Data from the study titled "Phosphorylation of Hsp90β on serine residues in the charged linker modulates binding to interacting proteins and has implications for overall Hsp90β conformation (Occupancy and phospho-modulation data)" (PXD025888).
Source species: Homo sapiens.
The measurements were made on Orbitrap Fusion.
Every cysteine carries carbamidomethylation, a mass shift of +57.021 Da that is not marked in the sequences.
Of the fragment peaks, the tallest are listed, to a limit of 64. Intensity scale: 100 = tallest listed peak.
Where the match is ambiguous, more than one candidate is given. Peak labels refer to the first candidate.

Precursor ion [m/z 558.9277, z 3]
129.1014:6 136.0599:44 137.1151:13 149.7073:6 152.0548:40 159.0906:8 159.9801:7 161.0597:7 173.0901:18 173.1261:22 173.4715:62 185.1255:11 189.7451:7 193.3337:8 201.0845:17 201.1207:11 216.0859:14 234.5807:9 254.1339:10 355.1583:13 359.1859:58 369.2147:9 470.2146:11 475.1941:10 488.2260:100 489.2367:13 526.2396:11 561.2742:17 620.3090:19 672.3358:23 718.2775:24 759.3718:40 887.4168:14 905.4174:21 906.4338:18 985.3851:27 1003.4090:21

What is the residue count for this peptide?
It contains 15 residues.

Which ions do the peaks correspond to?
173.09 -> int. AE-28 | 173.13 -> int. SI-28 | 185.13 -> y1 | 201.08 -> int. AE | 201.12 -> int. SI | 355.16 -> b4-98 | 359.19 -> y3 | 470.21 -> y4-18 | 488.23 -> y4 | 489.24 -> y4 M+1 | 620.31 -> b6-98 | 672.34 -> y6 | 718.28 -> b6 | 759.37 -> y7 | 905.42 -> b9-98 | 906.43 -> b9-98 M+1 | 985.39 -> b9-18 | 1003.41 -> b9

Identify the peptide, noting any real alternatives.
{"GDS(+79.97)LK(+8.01)EPTSIAESSR(+10.01)": "near certain"}